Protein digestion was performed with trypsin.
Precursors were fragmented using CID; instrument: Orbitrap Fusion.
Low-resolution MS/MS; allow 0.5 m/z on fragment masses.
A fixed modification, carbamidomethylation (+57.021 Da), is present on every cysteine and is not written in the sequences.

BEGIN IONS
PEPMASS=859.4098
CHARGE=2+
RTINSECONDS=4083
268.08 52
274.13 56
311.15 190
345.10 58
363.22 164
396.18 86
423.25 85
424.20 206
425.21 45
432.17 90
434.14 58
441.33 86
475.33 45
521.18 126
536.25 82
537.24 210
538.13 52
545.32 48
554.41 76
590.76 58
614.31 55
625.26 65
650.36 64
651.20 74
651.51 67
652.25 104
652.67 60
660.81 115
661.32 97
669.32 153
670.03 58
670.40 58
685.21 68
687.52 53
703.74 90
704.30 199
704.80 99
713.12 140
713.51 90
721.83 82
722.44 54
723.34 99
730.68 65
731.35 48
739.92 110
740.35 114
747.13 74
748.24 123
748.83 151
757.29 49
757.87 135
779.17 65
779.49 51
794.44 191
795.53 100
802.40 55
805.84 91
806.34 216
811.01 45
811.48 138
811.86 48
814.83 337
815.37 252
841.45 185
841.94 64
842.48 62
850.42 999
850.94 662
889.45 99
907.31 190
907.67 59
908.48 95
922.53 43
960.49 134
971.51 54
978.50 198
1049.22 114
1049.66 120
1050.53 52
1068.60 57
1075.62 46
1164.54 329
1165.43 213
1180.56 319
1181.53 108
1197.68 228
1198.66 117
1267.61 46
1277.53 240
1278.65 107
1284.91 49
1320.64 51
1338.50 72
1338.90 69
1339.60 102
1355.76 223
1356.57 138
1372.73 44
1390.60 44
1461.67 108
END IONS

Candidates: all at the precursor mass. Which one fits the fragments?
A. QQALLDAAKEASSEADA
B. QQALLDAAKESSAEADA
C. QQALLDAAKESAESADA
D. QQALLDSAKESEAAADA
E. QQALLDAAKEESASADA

E

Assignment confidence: 0.99
Fragment assignments:
311.15: b3-NH3
345.10: y4-H2O
363.22: y4
423.25: b4-H2O
424.20: b4-NH3
425.21: b4-NH3 iso1
434.14: y5
441.33: b4
521.18: y6
537.24: b5-NH3
538.13: b5-NH3 iso1
554.41: b5
650.36: y7
651.51: b6-H2O
669.32: b6
722.44: b7-H2O
723.34: b7-NH3
731.35: y15++
740.35: b7
779.49: y8
794.44: b8-NH3
811.48: b8
814.83: b16++
850.42: precursor-H2O++
889.45: y9-H2O
907.31: y9
922.53: b9-NH3
960.49: y10-H2O
978.50: y10
1049.66: y11
1068.60: b10
1164.54: y12
1165.43: y12 iso1
1180.56: b11-NH3
1181.53: b11-NH3 iso1
1197.68: b11
1198.66: b11 iso1
1267.61: b12-NH3
1277.53: y13
1278.65: y13 iso1
1355.76: b13
1356.57: b13 iso1
1372.73: y14-H2O
1461.67: y15